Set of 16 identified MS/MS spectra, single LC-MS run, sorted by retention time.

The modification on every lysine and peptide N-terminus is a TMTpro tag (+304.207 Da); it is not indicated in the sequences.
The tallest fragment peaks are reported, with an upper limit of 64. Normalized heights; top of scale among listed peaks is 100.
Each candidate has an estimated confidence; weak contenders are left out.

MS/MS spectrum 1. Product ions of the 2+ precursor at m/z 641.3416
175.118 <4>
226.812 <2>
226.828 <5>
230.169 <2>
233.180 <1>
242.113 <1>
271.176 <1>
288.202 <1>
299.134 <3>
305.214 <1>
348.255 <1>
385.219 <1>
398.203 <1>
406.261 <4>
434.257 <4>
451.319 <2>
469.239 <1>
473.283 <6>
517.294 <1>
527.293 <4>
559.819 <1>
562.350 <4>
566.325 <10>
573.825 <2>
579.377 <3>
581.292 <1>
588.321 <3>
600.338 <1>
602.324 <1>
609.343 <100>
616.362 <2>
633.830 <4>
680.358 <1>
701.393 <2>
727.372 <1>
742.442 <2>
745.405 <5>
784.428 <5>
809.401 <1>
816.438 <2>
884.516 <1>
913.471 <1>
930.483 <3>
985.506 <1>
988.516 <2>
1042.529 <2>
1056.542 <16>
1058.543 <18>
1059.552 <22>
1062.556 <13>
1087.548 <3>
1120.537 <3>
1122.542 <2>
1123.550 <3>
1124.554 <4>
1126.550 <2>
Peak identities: 175.118 is y1, 288.202 is y2, 473.283 is y4, 602.324 is y5, 701.393 is y6, 434.257 is b1, 581.292 is b2, 680.358 is b3, 809.401 is b4, 271.176 is y2-NH3, 385.219 is y3-NH3, 784.428 is y7-CH4SO, 517.294 is b2-CH4SO, 616.362 is b3-CH4SO, 745.405 is b4-CH4SO, 816.438 is b5-CH4SO, 930.483 is b6-CH4SO, 406.261 is a1, 609.343 is p-CH4SO++, 305.214 is cleaved tag
Hits:
#1 EM[Oxidation]VEANLR | probable

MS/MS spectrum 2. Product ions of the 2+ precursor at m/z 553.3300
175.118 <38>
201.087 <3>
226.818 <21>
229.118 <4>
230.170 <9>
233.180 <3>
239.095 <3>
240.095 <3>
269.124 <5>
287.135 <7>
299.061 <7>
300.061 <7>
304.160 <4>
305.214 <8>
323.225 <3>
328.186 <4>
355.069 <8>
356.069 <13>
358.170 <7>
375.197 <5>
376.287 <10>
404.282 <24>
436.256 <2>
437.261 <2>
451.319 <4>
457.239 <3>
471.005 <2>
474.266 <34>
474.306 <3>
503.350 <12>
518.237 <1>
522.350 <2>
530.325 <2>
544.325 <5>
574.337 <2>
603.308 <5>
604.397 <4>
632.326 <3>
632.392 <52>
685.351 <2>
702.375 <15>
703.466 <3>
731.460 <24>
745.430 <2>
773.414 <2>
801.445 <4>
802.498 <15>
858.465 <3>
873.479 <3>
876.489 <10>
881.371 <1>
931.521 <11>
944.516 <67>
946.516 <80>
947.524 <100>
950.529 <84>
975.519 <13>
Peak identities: 175.118 is y1, 304.160 is y2, 375.197 is y3, 474.266 is y4, 603.308 is y5, 702.375 is y6, 404.282 is b1, 503.350 is b2, 632.392 is b3, 731.460 is b4, 802.498 is b5, 287.135 is y2-NH3, 358.170 is y3-NH3, 457.239 is y4-NH3, 685.351 is y6-NH3, 376.287 is a1, 604.397 is a3, 703.466 is a4, 544.325 is p-H2O++, 328.186 is internal VEV, 305.214 is cleaved tag
Hits:
#1 VVEVAER | secure

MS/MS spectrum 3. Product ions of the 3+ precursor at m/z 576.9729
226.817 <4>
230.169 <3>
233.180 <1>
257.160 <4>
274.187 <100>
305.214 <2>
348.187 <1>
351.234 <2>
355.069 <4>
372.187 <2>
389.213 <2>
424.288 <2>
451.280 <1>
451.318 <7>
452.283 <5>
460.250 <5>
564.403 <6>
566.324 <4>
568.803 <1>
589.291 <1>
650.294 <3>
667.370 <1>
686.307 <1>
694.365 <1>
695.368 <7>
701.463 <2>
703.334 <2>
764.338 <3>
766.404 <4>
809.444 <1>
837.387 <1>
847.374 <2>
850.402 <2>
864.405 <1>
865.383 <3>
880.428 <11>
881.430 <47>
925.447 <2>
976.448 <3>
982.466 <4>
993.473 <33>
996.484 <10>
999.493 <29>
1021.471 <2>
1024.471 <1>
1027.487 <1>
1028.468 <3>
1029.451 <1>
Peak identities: 451.318 is y1, 564.403 is y2, 701.463 is y3, 351.234 is y3++, 650.294 is b3, 764.338 is b4, 865.383 is b5, 847.374 is b5-H2O, 837.387 is a5, 305.214 is cleaved tag
Hits:
#1 DDDNTYHLK | probable

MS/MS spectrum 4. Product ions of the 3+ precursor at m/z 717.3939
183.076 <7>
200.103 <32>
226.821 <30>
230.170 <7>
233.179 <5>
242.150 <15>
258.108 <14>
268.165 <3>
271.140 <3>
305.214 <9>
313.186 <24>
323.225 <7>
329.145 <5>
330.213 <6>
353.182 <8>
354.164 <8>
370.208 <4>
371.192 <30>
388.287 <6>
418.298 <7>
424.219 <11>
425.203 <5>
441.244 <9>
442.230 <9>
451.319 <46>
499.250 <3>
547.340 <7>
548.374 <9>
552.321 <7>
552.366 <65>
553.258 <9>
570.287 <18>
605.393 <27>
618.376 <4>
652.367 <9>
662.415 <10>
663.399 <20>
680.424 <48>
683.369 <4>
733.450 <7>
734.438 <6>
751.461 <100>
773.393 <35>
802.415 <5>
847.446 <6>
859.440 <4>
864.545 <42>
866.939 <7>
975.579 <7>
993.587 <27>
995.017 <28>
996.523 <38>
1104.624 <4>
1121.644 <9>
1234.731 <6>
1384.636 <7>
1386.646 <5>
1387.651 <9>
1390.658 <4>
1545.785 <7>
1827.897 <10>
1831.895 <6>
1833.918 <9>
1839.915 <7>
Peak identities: 451.319 is y1, 548.374 is y2, 605.393 is y3, 652.367 is y9++, 802.415 is y12++, 866.939 is y13++, 418.298 is b1, 547.340 is b2, 847.446 is b5, 1545.785 is b11, 773.393 is b11++, 305.214 is cleaved tag
Hits:
#1 LEQGDREGLQDGPK | probable

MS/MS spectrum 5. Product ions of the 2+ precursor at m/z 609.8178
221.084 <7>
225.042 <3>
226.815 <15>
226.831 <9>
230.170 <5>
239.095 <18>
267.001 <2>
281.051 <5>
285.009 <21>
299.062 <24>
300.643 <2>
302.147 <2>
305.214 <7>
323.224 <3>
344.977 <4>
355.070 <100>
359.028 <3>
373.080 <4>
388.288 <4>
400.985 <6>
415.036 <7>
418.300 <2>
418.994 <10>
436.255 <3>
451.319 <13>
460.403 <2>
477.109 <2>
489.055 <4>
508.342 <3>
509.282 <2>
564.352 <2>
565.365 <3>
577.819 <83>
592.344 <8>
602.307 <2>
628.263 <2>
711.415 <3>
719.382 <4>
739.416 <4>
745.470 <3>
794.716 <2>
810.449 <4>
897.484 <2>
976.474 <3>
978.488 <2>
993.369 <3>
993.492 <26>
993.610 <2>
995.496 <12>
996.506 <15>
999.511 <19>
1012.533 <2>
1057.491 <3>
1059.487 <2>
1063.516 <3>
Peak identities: 436.255 is b1, 592.344 is b3, 739.416 is b4, 810.449 is b5, 897.484 is b6, 719.382 is y7-CH4SO, 564.352 is a3, 711.415 is a4, 577.819 is p-CH4SO++, 305.214 is cleaved tag
Hits:
#1 MGVFASM[Oxidation]R | probable

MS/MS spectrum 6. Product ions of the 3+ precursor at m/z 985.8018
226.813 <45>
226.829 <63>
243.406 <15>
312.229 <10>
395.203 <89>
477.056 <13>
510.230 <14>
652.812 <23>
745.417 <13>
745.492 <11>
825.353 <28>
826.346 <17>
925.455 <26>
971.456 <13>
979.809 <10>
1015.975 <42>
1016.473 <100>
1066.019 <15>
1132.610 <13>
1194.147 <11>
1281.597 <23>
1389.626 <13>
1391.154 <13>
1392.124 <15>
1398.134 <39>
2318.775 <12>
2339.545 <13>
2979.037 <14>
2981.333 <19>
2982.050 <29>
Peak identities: 395.203 is y3, 510.230 is y4, 825.353 is y6, 1015.975 is y17++, 925.455 is b6, 652.812 is b10++, 1066.019 is b17++, 1391.154 is b22++, 979.809 is p-H2O+++, 1016.473 is y17++ isotope
Hits:
#1 GETFADGHGQLLNTNRDWEDGYR | probable

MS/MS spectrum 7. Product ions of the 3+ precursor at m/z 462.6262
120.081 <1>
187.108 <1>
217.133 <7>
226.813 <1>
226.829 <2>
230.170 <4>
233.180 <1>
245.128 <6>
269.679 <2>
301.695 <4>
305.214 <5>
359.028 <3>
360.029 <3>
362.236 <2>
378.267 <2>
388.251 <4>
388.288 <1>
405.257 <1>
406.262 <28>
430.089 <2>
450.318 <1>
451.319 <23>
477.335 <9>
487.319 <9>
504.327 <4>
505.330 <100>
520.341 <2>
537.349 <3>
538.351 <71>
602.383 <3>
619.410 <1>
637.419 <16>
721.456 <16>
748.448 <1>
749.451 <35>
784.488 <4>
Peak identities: 451.319 is y1, 538.351 is y2, 269.679 is y2++, 637.419 is y3, 784.488 is y4, 406.262 is b1, 505.330 is b2, 602.383 is b3, 749.451 is b4, 520.341 is y2-H2O, 619.410 is y3-H2O, 487.319 is b2-H2O, 378.267 is a1, 477.335 is a2, 721.456 is a4, 187.108 is internal VS, 217.133 is internal PF-CO, 245.128 is internal PF, 120.081 is immonium F, 305.214 is cleaved tag
Hits:
#1 TVPFVSK | secure

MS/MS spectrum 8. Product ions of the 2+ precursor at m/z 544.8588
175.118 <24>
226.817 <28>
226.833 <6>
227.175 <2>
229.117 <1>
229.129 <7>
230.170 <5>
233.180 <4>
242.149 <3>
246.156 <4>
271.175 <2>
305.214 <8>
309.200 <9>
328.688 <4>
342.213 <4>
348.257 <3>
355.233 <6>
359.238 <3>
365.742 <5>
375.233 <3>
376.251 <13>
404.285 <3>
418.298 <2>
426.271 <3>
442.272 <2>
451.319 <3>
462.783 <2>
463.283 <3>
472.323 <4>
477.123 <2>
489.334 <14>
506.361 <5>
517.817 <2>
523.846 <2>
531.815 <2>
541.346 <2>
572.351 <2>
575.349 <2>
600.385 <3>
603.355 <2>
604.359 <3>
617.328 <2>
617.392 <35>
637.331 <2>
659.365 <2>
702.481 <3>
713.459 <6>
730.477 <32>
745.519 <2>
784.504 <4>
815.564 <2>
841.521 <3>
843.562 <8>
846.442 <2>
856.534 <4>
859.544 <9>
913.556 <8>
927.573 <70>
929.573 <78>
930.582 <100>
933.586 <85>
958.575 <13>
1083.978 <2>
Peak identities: 175.118 is y1, 246.156 is y2, 359.238 is y3, 472.323 is y4, 600.385 is y5, 713.459 is y6, 376.251 is b1, 489.334 is b2, 617.392 is b3, 730.477 is b4, 843.562 is b5, 229.129 is y2-NH3, 342.213 is y3-NH3, 348.257 is a1, 702.481 is a4, 815.564 is a5, 355.233 is internal LQL, 426.271 is internal QLLA, 305.214 is cleaved tag
Hits:
#1 ALQLLAR | secure

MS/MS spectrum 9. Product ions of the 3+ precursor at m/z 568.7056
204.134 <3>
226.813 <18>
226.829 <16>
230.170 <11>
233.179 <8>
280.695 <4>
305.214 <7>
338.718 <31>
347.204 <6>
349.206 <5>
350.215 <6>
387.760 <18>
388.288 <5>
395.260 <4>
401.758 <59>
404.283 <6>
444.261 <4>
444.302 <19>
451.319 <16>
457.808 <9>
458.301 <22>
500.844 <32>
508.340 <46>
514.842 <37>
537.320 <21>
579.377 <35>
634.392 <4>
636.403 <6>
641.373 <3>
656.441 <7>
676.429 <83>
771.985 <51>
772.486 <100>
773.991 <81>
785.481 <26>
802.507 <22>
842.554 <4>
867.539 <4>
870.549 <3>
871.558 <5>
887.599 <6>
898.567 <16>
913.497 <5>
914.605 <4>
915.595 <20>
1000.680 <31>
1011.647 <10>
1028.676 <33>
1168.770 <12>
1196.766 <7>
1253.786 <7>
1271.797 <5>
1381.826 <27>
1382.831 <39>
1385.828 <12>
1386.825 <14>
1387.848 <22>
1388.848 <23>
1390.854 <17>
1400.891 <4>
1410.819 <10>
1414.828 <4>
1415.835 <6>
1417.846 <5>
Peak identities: 451.319 is y1, 508.340 is y2, 579.377 is y3, 676.429 is y4, 338.718 is y4++, 395.260 is y5++, 404.283 is b1, 280.695 is b2++, 802.507 is b4, 401.758 is b4++, 915.595 is b5, 458.301 is b5++, 1028.676 is b6, 514.842 is b6++, 1196.766 is b8, 1253.786 is b9, 772.486 is y5-NH3, 656.441 is b3-NH3, 785.481 is b4-NH3, 898.567 is b5-NH3, 1011.647 is b6-NH3, 887.599 is a5, 1000.680 is a6, 1168.770 is a8, 305.214 is cleaved tag
Hits:
#1 VRLEILPAGK | secure

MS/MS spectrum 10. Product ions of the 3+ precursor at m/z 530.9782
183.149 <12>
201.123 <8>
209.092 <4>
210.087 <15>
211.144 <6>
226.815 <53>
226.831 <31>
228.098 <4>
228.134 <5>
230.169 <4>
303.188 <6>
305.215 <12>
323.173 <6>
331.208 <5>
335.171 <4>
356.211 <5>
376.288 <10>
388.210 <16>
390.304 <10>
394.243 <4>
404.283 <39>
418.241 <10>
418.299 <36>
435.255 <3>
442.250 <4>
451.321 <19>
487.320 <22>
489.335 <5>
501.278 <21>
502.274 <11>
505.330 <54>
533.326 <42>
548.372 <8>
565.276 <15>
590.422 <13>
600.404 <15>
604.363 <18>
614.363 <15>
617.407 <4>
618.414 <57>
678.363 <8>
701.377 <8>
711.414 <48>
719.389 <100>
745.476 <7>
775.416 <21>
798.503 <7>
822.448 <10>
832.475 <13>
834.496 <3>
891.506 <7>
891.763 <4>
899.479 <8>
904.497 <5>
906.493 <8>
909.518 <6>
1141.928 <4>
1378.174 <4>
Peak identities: 331.208 is y3, 418.241 is y4, 565.276 is y5, 678.363 is y6, 775.416 is y7, 388.210 is y7++, 418.299 is b1, 505.330 is b2, 618.414 is b3, 501.278 is y5-CH4SO, 614.363 is y6-CH4SO, 711.414 is y7-CH4SO, 356.211 is y7-CH4SO++, 909.518 is y9-CH4SO, 487.320 is b2-H2O, 600.404 is b3-H2O, 798.503 is b5-H2O, 390.304 is a1, 590.422 is a3, 305.215 is cleaved tag
Hits:
#1 ISLPTPIM[Oxidation]SGVR | secure

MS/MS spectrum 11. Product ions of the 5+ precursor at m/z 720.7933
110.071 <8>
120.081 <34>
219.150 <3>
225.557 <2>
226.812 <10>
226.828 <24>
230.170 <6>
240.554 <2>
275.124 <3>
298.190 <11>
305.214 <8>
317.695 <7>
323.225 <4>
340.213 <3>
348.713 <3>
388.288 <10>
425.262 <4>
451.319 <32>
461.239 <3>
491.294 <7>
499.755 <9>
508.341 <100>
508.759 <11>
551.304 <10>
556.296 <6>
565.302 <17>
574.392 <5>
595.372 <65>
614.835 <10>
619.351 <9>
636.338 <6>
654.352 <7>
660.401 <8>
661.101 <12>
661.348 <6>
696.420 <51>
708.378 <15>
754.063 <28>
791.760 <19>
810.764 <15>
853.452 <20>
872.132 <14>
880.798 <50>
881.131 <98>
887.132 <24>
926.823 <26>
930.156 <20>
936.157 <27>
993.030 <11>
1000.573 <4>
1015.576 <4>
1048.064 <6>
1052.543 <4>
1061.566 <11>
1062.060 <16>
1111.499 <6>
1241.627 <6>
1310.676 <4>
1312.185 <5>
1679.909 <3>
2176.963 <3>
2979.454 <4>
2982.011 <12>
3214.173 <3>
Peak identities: 451.319 is y1, 508.341 is y2, 595.372 is y3, 298.190 is y3++, 696.420 is y4, 348.713 is y4++, 491.294 is b1, 619.351 is b2, 1111.499 is b6, 993.030 is b11++, 1061.566 is b12++, 110.071 is immonium H, 120.081 is immonium F, 305.214 is cleaved tag, 1062.060 is b12++ isotope
Hits:
#1 WQFDDDKLNTLHHLGAGTFVTSGK | probable

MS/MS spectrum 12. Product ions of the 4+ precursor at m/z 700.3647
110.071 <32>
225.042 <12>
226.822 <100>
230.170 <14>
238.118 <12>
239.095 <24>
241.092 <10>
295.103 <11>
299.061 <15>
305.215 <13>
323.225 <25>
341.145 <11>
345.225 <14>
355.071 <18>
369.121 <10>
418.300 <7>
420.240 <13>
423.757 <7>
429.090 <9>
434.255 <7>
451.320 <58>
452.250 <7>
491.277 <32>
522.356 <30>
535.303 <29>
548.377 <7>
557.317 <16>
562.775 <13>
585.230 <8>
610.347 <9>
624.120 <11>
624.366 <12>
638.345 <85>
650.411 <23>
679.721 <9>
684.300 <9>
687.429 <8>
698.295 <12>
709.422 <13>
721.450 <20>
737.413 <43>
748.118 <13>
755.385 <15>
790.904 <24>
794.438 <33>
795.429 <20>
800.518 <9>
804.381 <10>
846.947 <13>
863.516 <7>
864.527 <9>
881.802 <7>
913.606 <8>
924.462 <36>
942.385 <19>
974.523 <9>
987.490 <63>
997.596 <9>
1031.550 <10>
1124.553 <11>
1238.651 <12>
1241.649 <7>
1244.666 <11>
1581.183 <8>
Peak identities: 451.320 is y1, 522.356 is y2, 650.411 is y3, 721.450 is y4, 434.255 is b1, 535.303 is b2, 924.462 is b5, 305.215 is cleaved tag
Hits:
#1 ETPYEPM[Oxidation]PENVEEIVAQAK | probable

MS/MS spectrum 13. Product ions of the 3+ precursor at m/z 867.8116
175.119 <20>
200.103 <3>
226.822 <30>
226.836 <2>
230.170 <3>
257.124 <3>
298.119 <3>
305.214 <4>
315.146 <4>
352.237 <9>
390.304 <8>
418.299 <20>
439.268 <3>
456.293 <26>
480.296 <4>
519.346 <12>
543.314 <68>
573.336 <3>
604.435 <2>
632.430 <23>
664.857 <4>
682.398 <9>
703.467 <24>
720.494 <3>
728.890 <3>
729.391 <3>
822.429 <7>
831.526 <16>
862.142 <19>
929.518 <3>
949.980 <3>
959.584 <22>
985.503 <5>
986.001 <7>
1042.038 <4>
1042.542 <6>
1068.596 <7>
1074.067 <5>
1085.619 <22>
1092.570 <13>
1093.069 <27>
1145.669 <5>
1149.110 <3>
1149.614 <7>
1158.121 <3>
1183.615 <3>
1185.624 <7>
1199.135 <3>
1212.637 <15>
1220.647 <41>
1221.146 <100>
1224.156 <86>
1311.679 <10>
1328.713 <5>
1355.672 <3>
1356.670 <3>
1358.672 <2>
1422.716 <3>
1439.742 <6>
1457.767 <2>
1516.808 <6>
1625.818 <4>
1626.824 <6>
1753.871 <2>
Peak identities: 175.119 is y1, 456.293 is y4, 1085.619 is y9, 543.314 is y9++, 1328.713 is y12, 664.857 is y12++, 728.890 is y13++, 949.980 is y16++, 985.503 is y17++, 1042.038 is y18++, 1092.570 is y19++, 418.299 is b1, 519.346 is b2, 632.430 is b3, 703.467 is b4, 831.526 is b5, 959.584 is b6, 1145.669 is b7, 1516.808 is b11, 439.268 is y4-NH3, 682.398 is y6-NH3, 1068.596 is y9-NH3, 1183.615 is y10-NH3, 1311.679 is y12-NH3, 1439.742 is y13-NH3, 1625.818 is y14-NH3, 1753.871 is y15-NH3, 1149.110 is b18-NH3++, 390.304 is a1, 604.435 is a3, 862.142 is p-NH3+++, 200.103 is internal AQ, 257.124 is internal QQ, 315.146 is internal QW, 305.214 is cleaved tag, 729.391 is y13++ isotope, 986.001 is y17++ isotope, 1042.542 is y18++ isotope, 1093.069 is y19++ isotope, 1149.614 is b18-NH3++ isotope, 1626.824 is y14-NH3 isotope
Hits:
#1 ITLAQQWQAGDSIWSRPAIR | secure

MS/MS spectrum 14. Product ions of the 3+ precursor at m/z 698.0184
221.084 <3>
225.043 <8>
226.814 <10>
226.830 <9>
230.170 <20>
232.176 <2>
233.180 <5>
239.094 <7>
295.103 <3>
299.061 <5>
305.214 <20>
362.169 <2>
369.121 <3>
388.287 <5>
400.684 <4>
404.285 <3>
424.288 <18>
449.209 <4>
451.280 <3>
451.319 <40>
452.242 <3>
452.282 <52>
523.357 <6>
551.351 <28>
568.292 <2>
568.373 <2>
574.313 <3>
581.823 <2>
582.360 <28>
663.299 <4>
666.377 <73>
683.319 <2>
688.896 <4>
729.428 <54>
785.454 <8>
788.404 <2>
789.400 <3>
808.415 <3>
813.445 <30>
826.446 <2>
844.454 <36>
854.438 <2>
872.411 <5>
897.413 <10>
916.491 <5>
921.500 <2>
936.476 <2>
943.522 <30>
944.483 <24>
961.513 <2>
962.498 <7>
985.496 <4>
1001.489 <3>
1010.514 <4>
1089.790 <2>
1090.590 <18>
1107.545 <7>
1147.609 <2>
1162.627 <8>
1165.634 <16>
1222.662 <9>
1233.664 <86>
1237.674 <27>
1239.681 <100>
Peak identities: 663.299 is y5, 400.684 is y6++, 897.413 is y7, 449.209 is y7++, 1107.545 is y9, 452.242 is b1, 872.411 is b5, 985.496 is b6, 808.415 is b5-CH4SO, 921.500 is b6-CH4SO, 305.214 is cleaved tag
Hits:
#1 M[Oxidation]TDFGLPLPHMGWNR | probable

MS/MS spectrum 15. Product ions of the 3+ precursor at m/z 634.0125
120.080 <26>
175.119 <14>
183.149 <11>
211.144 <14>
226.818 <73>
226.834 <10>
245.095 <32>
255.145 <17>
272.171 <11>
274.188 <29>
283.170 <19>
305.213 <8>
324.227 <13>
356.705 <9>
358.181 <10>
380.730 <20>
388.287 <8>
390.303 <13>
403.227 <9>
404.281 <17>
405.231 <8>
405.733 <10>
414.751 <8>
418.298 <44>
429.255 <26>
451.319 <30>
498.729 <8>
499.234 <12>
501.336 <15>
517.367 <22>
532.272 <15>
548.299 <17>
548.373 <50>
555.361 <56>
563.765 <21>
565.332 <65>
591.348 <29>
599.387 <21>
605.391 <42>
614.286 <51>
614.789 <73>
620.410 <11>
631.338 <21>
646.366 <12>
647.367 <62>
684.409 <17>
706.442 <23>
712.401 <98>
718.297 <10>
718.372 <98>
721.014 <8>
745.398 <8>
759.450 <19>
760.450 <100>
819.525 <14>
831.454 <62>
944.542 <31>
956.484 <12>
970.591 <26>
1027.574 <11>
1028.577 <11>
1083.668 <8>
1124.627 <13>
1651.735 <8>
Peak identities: 175.119 is y1, 274.188 is y2, 403.227 is y3, 532.272 is y4, 631.338 is y5, 718.372 is y6, 831.454 is y7, 944.542 is y8, 418.298 is b1, 565.332 is b2, 712.401 is b3, 956.484 is b5, 1027.574 is y9-CH4SO, 1124.627 is y10-CH4SO, 501.336 is b2-CH4SO, 390.303 is a1, 684.409 is a3, 358.181 is internal PM[Oxidation]I, 120.080 is immonium F, 305.213 is cleaved tag, 1028.577 is y9-CH4SO isotope
Hits:
#1 IM[Oxidation]FPM[Oxidation]IISVEEVR | secure
Probably co-isolated: DQVLPLILTGPK (3+), giving 451.319 is y1, 548.299 is b2, 548.373 is y2, 605.391 is y3, 647.367 is b3, 706.442 is y4, 760.450 is b4, 819.525 is y5, 970.591 is b6, 1083.668 is b7

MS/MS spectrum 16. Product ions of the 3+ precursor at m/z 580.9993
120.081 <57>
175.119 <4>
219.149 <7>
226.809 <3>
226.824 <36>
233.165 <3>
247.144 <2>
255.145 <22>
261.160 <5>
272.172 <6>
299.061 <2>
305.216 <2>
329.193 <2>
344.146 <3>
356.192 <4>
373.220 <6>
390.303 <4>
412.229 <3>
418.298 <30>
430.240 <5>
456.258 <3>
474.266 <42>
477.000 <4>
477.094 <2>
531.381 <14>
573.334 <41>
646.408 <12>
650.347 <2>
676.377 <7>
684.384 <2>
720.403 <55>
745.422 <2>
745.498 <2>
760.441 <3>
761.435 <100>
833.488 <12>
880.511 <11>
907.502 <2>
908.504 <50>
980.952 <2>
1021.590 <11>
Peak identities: 175.119 is y1, 272.172 is y2, 373.220 is y3, 474.266 is y4, 573.334 is y5, 720.403 is y6, 833.488 is y7, 418.298 is b1, 531.381 is b2, 646.408 is b3, 761.435 is b4, 908.504 is b5, 1021.590 is b6, 255.145 is y2-NH3, 356.192 is y3-NH3, 456.258 is y4-H2O, 390.303 is a1, 880.511 is a5, 219.149 is internal FV-CO, 233.165 is internal FL-CO, 247.144 is internal FV, 261.160 is internal FL, 344.146 is internal IDD, 120.081 is immonium F, 305.216 is cleaved tag
Hits:
#1 LIDDFLFVTTPR | secure

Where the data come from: Digested with trypsin. Measurements were performed with Orbitrap Fusion Lumos as the instrument.